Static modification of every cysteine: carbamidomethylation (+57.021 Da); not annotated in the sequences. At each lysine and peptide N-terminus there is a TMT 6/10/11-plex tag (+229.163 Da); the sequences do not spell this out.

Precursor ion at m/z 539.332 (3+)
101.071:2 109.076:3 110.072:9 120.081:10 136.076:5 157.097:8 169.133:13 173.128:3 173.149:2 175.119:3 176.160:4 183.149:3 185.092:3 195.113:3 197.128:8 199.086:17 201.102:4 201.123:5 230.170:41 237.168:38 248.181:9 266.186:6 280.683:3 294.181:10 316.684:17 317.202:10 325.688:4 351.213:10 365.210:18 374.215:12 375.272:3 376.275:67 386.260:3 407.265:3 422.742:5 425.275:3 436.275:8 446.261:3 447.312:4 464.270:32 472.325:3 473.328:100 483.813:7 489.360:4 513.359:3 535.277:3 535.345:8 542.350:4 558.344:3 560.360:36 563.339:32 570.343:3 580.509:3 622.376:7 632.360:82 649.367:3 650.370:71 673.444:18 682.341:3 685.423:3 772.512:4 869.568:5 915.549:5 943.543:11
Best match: SFVSPPVLSPK (0.99)
Chemical formula: C71[13C]8H128N14[15N]2O19 | Calculated monoisotopic mass: 1614.9751 Da | Explained intensity: 79% | Bond coverage: 10 of 10 | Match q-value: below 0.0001 | Order not shown by the fragments: none
Fragment annotation:
101.071 2 unknown
109.076 3 unknown
110.072 9 unknown
120.081 10 immonium F
136.076 5 unknown
157.097 8 internal SP-CO
169.133 13 internal PV-CO
173.128 3 internal LS-CO
173.149 2 unknown
175.119 3 unknown
176.160 4 unknown
183.149 3 unknown
185.092 3 internal SP
195.113 3 internal PP
197.128 8 internal PV
199.086 17 unknown
201.102 4 unknown
201.123 5 internal LS
230.170 41 whole tag
237.168 38 y2^2
248.181 9 unknown
266.186 6 unknown
280.683 3 y3^2
294.181 10 internal PPV
316.684 17 unknown
317.202 10 b1
325.688 4 unknown
351.213 10 unknown
365.210 18 unknown
374.215 12 unknown
375.272 3 unknown
376.275 67 y1
386.260 3 unknown
407.265 3 internal PPVL
422.742 5 unknown
425.275 3 unknown
436.275 8 a2
446.261 3 b2-H2O
447.312 4 unknown
464.270 32 b2
472.325 3 unknown
473.328 100 y2
483.813 7 y7^2
489.360 4 unknown
513.359 3 unknown
535.277 3 unknown
535.345 8 a3
542.350 4 y3-H2O
558.344 3 unknown
560.360 36 y3
563.339 32 b3
570.343 3 unknown
580.509 3 unknown
622.376 7 a4
632.360 82 b4-H2O
649.367 3 unknown
650.370 71 b4
673.444 18 y4
682.341 3 unknown
685.423 3 unknown
772.512 4 y5
869.568 5 y6
915.549 5 a7
943.543 11 b7

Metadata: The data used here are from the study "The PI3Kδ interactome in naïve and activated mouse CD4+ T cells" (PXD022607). The sample material stems from Mus musculus. The sample: material: CD4+ T cell blasts; extract: streptavidin affinity purification; mixed: p110δ-AviTag vs control pull-down, unstimulated vs TCR-stimulated. Enzyme: trypsin. Fragmentation by HCD; spectra measured on Q Exactive Plus.